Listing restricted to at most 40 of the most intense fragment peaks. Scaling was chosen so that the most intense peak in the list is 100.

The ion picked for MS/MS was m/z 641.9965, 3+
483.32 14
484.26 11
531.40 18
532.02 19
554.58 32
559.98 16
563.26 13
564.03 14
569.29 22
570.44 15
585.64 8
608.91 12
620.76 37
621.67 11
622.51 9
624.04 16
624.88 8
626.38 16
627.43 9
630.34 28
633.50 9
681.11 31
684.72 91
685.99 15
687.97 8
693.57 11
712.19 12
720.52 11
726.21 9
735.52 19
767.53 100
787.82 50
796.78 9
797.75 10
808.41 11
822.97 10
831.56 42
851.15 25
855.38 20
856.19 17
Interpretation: YVKPGQIMAKDEEM(ox)IR
ID confidence: 85%
PTMs: oxidation on M14
Molecular formula: C83H138N22O26S2
Error: +4.3 ppm
Matched intensity: 28%
Bonds covered: 5 of 15
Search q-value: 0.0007
From protein: Pyruvate dehydrogenase E1 component subunit alpha (pdhA, Q4AAL8)
Organism: Mesomycoplasma hyopneumoniae
Measured neutral mass: 1922.968 Da
Residues the ladder does not order: Y1-V2, P4-Q6, I7-K10, D11-E12, E13-R16
Fragment assignments:
- y6, 808.41
- y10++, 626.38
- y13++, 767.53
- y14++, 831.56
- y14+++, 554.58
- b12++, 681.11

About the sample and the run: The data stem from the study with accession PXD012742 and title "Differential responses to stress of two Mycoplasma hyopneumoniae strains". Species listed for the study: Mesomycoplasma hyopneumoniae J and Mesomycoplasma hyopneumoniae 7448. Sample conditions: strain: 7448; treatment: control (no stress). Enzymatic digestion was performed using trypsin. The peptide ions were fragmented by CID; the mass spectrometer was LTQ Orbitrap Elite. The fragment scans are low resolution (about ±0.5 m/z).